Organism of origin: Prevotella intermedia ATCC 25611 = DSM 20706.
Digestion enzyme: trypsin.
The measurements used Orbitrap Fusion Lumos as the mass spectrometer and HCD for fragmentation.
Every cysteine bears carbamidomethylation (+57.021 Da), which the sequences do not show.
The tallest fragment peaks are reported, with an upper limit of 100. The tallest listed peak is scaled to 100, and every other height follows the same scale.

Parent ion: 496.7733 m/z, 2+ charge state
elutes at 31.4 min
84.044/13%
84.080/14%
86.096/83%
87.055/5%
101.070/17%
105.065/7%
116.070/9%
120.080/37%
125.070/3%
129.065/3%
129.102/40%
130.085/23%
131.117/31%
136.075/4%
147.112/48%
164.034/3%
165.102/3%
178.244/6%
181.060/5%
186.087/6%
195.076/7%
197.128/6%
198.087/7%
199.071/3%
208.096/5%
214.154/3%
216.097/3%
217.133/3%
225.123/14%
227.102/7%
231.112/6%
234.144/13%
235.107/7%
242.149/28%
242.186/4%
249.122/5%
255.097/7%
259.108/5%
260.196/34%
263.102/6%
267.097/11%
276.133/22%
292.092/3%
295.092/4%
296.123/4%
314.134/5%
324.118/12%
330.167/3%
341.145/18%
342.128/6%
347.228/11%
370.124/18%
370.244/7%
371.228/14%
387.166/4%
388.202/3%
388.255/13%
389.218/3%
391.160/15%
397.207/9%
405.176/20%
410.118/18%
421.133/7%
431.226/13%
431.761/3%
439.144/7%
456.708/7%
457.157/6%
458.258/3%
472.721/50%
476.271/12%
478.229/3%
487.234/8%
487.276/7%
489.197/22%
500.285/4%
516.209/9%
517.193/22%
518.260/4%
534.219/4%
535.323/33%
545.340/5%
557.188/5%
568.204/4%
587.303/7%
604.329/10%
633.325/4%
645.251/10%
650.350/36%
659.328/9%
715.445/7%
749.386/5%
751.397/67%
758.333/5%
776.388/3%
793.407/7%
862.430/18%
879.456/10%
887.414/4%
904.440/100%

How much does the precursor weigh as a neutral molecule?
The calculation (m/z − 1.00728) × 2 returns 991.532 Da.

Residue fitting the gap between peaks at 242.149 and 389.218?
The spacing comes out at 147.069. That corresponds to phenylalanine (F), residue mass 147.068.

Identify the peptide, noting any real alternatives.
LQFQEISK
Confidence: 99%

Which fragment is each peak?
84.044 → Imm-E-H2O
84.080 → Imm-K-NH3
86.096 → Imm-L/I
101.070 → Imm-Q
120.080 → Imm-F
129.102 → y1-H2O
130.085 → y1-NH3
147.112 → y1
214.154 → a2
225.123 → b2-NH3
234.144 → y2
242.149 → b2
330.167 → internal EIS
347.228 → y3
387.166 → internal FQE-H2O
389.218 → b3
405.176 → internal FQE
431.226 → y7-H2O²⁺
458.258 → y4-H2O
476.271 → y4
518.260 → internal FQEI
587.303 → y5-NH3
604.329 → y5
751.397 → y6
862.430 → y7-NH3
879.456 → y7